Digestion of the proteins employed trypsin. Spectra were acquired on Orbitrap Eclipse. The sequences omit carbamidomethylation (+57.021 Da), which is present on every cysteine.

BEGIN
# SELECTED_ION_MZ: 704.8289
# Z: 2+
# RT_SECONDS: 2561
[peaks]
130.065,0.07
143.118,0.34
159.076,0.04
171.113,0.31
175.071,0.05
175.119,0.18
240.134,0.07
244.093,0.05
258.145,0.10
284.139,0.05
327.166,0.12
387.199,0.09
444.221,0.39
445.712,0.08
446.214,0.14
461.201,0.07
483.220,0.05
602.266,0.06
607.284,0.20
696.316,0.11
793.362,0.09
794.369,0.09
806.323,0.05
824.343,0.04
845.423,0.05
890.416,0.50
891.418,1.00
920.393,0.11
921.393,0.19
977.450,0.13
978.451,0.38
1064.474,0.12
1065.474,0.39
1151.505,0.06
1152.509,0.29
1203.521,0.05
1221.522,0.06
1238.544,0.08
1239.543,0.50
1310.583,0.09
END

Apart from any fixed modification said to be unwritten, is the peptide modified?
None.

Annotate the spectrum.
175.119 [y1 +R], 387.199 [y3 +PD], 444.221 [y4 +G], 607.284 [y5 +Y], 793.362 [y6 +W], 890.416 [y7 +P], 445.712 [y7^2], 977.450 [y8 +S], 1064.474 [y9 +S], 1151.505 [y10 +S], 1238.544 [y11 +S], 171.113 [b2 +VA], 258.145 [b3 +S], 1221.522 [y11-NH3], 240.134 [b3-H2O], 327.166 [b4-H2O], 143.118 [a2], 696.316 [p-NH3^2], 159.076 [int. AS], 175.071 [int. SS], 284.139 [int. PW]

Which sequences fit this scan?
VASSSSPWYGPDR (prob. 0.99)

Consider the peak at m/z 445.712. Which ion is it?
At m/z 445.712: y7^2, corresponding to the last 7 residues (PWYGPDR), charge 2+.

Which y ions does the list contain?
y1, y3, y4, y5, y6, y7, y8, y9, y10 and y11.

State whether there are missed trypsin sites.
No, none.

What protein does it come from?
Chlorophyll a-b binding protein, chloroplastic (KIW84_072345, A0A9D4ZX17, Pisum sativum), residues 44 to 56.